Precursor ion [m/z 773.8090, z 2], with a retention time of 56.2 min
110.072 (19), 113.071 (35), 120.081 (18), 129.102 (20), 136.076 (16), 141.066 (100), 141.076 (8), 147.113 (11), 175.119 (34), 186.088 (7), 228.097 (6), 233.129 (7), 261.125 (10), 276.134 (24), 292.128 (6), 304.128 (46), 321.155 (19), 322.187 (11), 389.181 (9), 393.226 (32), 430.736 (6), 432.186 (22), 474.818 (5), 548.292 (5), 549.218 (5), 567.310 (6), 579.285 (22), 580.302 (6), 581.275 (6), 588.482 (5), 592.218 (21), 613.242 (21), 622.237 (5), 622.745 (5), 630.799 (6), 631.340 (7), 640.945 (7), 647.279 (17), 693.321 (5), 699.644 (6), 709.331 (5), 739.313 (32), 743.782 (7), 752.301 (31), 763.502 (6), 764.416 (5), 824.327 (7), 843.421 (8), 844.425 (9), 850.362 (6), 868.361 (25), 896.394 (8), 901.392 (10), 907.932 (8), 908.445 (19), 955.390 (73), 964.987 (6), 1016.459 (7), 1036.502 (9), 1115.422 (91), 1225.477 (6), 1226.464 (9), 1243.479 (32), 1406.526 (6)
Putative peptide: [+43.0058]-PYQC[+57.0215]SEC[+57.0215]GEAFR
Confidence in the match: 99%
Could also be: none close
Elemental formula: C63H91N19O23S2; Theoretical neutral mass: 1545.5977 Da; Share of listed intensity explained: 65%; Measured neutral mass: 1545.603 Da
Labelled peaks: b1 = 141.066 | y9 = 1115.422 | y8 = 955.390 | b2 = 304.128 | a1 = 113.071 | y1 = 175.119 | y10 = 1243.479 | y6 = 739.313 | y3 = 393.226 | y7 = 868.361 | a2 = 276.134 | b3 = 432.186 | y5 = 579.285 | y10-H2O^2+ = 613.242 | b4 = 592.218 | F immonium = 120.081 | Y immonium = 136.076 | y2 = 322.187 | y10-NH3 = 1226.464 | internal-YQ = 292.128 | y10-H2O = 1225.477 | y10^2+ = 622.237

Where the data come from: Organism of origin: Homo sapiens. Recorded for this sample: strain: U2OS; extract: His10-SUMO-2 conjugate purification (denaturing). Protease: trypsin. Fragmentation: HCD.